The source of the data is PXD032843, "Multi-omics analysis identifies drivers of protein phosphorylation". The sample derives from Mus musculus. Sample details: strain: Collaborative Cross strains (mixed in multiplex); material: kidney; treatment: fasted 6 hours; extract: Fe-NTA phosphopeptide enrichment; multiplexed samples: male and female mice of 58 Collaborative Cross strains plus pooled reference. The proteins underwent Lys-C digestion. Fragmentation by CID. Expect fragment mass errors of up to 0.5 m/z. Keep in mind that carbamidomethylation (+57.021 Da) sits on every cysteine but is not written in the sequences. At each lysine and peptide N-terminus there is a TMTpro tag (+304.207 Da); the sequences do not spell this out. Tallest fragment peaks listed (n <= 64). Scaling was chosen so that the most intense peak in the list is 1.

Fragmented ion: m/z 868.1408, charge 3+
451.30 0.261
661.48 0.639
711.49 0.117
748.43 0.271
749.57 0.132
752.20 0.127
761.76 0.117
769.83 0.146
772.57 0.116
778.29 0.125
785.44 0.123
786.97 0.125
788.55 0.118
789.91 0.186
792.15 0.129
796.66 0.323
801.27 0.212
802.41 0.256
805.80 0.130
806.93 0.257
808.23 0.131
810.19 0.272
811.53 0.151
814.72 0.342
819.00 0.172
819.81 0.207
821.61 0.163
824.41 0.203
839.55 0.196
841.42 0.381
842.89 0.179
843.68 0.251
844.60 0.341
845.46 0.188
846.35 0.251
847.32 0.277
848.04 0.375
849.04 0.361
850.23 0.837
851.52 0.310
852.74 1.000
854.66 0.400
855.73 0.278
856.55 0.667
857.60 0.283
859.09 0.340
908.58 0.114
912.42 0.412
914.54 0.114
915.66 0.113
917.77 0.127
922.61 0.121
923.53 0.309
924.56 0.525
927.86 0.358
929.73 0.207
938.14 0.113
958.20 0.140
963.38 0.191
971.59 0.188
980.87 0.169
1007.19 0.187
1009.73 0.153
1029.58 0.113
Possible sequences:
1) AENPLT(ph)PTLSGFLESPLK [0.65]
2) AENPLTPTLS(ph)GFLESPLK [0.15]
3) AENPLTPT(ph)LSGFLESPLK [0.10]
Species: Mus musculus
Peak annotations (first sequence):
| m/z | ion |
|---|---|
| 661.48 | y3 |
| 912.42 | b6-H3PO4 |
| 854.66 | b13-H2O++ |
| 927.86 | b14++ |
| 814.72 | b13-H3PO4++ |
| 748.43 | y4 or y11++ |
| 451.30 | y1 |
| 806.93 | b12++ |
| 922.61 | b15-H3PO4++ |